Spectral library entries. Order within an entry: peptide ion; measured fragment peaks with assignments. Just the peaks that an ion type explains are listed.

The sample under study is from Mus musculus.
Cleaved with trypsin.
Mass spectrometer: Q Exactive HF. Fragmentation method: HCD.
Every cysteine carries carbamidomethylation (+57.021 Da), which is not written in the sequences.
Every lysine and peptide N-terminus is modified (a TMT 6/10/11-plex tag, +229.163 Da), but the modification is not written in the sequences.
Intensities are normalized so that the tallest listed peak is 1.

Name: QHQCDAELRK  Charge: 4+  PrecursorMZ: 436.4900
133.043: 0.08 [immonium C(cam)]
187.071: 0.04 [int. DA]
201.087: 0.05 [int. AE]
230.170: 1.00 [intact tag]
248.147: 0.05 [b(2)++]
276.065: 0.10 [int. CD]
312.177: 0.07 [b(3)++]
316.113: 0.04 [int. DAE]
323.234: 0.16 [y(3)++]
330.233: 0.38 [a(1)]
347.102: 0.08 [int. CDA]
358.228: 0.87 [b(1)]
376.275: 0.31 [y(1)]
423.274: 0.12 [y(5)++]
441.192: 0.07 [b(5)-NH3++]
449.706: 0.08 [b(5)++]
467.293: 0.24 [a(2)]
480.788: 0.07 [y(6)++]
495.288: 0.41 [b(2)]
515.350: 0.13 [y(2)-NH3]
560.804: 0.06 [y(7)++]
616.317: 0.04 [y(8)-NH3++]
628.435: 0.09 [y(3)-NH3]
Estimated confidence: 99%

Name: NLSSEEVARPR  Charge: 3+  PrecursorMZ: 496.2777
158.092: 0.13 [y(1)-NH3]
175.119: 0.47 [y(1)]
230.170: 1.00 [intact tag]
255.145: 0.13 [y(2)-NH3]
272.171: 0.22 [y(2)]
344.213: 0.39 [b(1)]
411.247: 0.04 [y(3)-NH3]
429.302: 0.15 [a(2)]
457.297: 0.21 [b(2)]
482.284: 0.23 [y(4)-NH3]
515.768: 0.04 [y(9)++]
526.318: 0.06 [b(3)-H2O]
544.329: 0.17 [b(3)]
581.352: 0.12 [y(5)-NH3]
598.378: 0.05 [y(5)]
613.350: 0.07 [b(4)-H2O]
631.361: 0.08 [b(4)]
732.411: 0.07 [a(5)]
742.390: 0.04 [b(5)-H2O]
760.403: 0.14 [b(5)]
889.443: 0.07 [b(6)]
926.469: 0.04 [y(8)-NH3]
1013.506: 0.04 [y(9)-NH3]
1030.529: 0.04 [y(9)]
Estimated confidence: 99%

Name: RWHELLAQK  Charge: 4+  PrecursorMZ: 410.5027
159.092: 0.06 [immonium W]
230.170: 0.49 [intact tag]
244.158: 0.11 [y(2)-NH3++]
280.156: 0.03 [b(4)+++]
286.679: 0.02 [b(2)++]
346.695: 0.06 [b(3)-NH3++]
355.208: 0.42 [b(3)++]
376.275: 0.96 [y(1)]
386.271: 0.11 [b(1)]
419.730: 1.00 [b(4)++]
476.271: 0.34 [b(5)++]
486.324: 0.05 [y(2)-H2O]
487.308: 0.49 [y(2)-NH3]
504.335: 0.30 [y(2)]
532.814: 0.10 [b(6)++]
555.325: 0.06 [b(2)-NH3]
558.345: 0.09 [y(3)-NH3]
572.350: 0.04 [b(2)]
575.372: 0.12 [y(3)]
709.410: 0.04 [b(3)]
838.454: 0.09 [b(4)]
951.537: 0.02 [b(5)]
Estimated confidence: 99%